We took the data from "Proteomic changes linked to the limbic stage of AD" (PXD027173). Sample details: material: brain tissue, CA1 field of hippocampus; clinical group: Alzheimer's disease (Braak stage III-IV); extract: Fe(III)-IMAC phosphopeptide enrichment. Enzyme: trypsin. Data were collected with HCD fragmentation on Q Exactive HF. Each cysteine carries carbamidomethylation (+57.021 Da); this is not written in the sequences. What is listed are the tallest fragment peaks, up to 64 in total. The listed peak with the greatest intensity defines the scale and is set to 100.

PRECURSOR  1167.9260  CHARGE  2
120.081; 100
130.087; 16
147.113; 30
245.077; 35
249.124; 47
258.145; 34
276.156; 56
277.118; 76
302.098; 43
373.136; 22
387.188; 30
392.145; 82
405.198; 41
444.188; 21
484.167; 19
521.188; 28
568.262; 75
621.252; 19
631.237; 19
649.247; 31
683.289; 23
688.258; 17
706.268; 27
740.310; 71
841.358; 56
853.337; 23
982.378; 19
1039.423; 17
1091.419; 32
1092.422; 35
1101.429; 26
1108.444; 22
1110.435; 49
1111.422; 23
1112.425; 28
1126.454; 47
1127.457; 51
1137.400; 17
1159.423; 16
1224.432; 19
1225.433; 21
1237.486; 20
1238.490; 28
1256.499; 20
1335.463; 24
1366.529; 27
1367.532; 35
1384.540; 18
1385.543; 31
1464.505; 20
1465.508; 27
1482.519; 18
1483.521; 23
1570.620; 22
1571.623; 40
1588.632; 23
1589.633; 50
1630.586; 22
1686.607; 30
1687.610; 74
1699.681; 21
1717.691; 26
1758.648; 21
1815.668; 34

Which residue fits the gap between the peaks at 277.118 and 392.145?
Subtraction gives 115.027, which matches the residue mass of aspartate (D) (115.027).

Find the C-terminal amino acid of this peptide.
K = lysine.

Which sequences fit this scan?
FEDEGAGFEESS[+79.9663]ETGDYEEK 95%

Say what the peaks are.
* 120.081 = Imm-F
* 130.087 = y1-NH3
* 147.113 = y1
* 245.077 = int ED
* 249.124 = a2
* 258.145 = y2-H2O
* 276.156 = y2
* 277.118 = b2
* 302.098 = int DEG
* 373.136 = int DEGA
* 387.188 = y3-H2O
* 392.145 = b3
* 405.198 = y3
* 521.188 = b4
* 568.262 = y4
* 621.252 = a6
* 631.237 = b6-H2O
* 649.247 = b6
* 683.289 = y5
* 688.258 = b7-H2O
* 706.268 = b7
* 740.310 = y6
* 841.358 = y7
* 853.337 = b8
* 982.378 = b9
* 1039.423 = y9-H3PO4
* 1111.422 = b10
* 1112.425 = b10 iso1
* 1126.454 = y10-H3PO4
* 1127.457 = y10-H3PO4 iso1
* 1137.400 = y9
* 1159.423 = precursor-NH3++
* 1224.432 = y10
* 1225.433 = y10 iso1
* 1335.463 = y11-H2O
* 1384.540 = y12-H3PO4
* 1385.543 = y12-H3PO4 iso1
* 1464.505 = y12-H2O
* 1465.508 = y12-H2O iso1
* 1482.519 = y12
* 1483.521 = y12 iso1
* 1588.632 = y14-H3PO4
* 1686.607 = y14

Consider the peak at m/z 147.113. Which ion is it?
The peak at m/z 147.113 is the ion y1, which here means the last residue (K), charge 1+.

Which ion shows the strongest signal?
m/z 120.081 corresponds to Imm-F, i.e. the immonium ion of phenylalanine.